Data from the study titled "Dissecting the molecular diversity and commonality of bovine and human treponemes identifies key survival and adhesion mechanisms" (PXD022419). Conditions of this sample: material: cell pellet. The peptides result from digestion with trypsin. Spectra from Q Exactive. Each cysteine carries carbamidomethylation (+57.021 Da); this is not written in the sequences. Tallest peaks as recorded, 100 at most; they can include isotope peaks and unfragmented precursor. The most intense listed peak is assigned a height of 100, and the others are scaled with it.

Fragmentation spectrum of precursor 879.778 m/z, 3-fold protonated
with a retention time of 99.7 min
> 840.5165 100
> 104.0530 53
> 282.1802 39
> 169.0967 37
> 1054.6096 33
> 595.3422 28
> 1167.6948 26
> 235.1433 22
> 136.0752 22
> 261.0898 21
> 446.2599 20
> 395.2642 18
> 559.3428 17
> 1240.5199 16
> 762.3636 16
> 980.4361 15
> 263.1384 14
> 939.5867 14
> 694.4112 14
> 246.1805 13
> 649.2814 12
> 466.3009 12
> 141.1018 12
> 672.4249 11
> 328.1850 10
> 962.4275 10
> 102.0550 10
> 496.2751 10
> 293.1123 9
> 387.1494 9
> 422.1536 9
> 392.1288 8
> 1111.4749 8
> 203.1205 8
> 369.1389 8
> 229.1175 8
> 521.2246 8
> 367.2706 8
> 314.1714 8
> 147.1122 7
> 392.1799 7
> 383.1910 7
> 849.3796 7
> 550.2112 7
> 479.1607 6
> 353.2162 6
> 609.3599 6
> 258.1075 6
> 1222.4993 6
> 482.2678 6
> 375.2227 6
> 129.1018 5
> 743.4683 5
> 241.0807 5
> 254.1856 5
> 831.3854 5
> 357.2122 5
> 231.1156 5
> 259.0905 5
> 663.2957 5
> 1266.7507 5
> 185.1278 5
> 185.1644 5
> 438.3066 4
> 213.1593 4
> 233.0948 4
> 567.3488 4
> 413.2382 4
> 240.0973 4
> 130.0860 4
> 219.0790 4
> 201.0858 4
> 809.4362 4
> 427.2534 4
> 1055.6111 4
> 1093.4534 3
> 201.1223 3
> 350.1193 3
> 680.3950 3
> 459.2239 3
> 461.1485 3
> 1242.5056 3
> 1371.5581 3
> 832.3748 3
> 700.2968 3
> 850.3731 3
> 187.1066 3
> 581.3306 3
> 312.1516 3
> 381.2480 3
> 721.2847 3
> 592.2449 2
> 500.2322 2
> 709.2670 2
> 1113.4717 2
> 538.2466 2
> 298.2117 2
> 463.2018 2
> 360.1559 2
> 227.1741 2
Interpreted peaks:
147.1122	y1
246.1805	y2
375.2227	y3
446.2599	y4
559.3428	y5
672.4249	y6
743.4683	y7
840.5165	y8
939.5867	y9
1054.6096	y10
1167.6948	y11
263.1384	b2
392.1799	b3
521.2246	b4
649.2814	b5
762.3636	b6
980.4361	b8
1111.4749	b9
1240.5199	b10
1371.5581	b11
129.1018	y1-H2O
130.0860	y1-NH3
357.2122	y3-H2O
831.3854	b7-H2O
832.3748	b7-NH3
962.4275	b8-H2O
1222.4993	b10-H2O
235.1433	a2
141.1018	int PA-CO
169.0967	int PA
185.1278	int AI
185.1644	int VL-CO
201.0858	int AE
201.1223	int IS
203.1205	int MV-CO
213.1593	int VL
219.0790	int SM
227.1741	int II
229.1175	int LD
231.1156	int MV
233.0948	int ME-CO
240.0973	int EQ-H2O
241.0807	int EE-H2O
258.1075	int EQ
259.0905	int EE
261.0898	int ME
282.1802	int PAI
293.1123	int YE
298.2117	int AII
312.1516	int DVP
314.1714	int IAE
328.1850	int VLD
350.1193	int SMM
360.1559	int EMV
369.1389	int EEQ-H2O
381.2480	int VPAI
383.1910	int DVPA
387.1494	int EEQ
392.1288	int MME
395.2642	int PAII
413.2382	int IAEV
422.1536	int YEE
427.2534	int VLDV
459.2239	int MVLD
463.2018	int ISMM
466.3009	int PAIIA
479.1607	int SMME
500.2322	int EEQI
550.2112	int YEEQ
595.3422	int PAIIAE
102.0550	E immonium
104.0530	M immonium
136.0752	Y immonium
1055.6111	y10 isotope
Sequence: VYEEQISMMEMVLDVPAIIAEVK [very high, 99%]
Modifications: none | Elemental formula: C117H193N25O37S3 | Calculated mass: 2636.3151 Da | Share of listed intensity explained: 88% | Bonds covered: 20 of 22 | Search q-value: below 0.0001 | From protein: Glycine/sarcosine/betaine reductase complex component A (HMPREF9195_02118, A0AA87TE84) | Neutral mass: 2636.312 Da | Order taken from the database: V1-Y2, S7-M8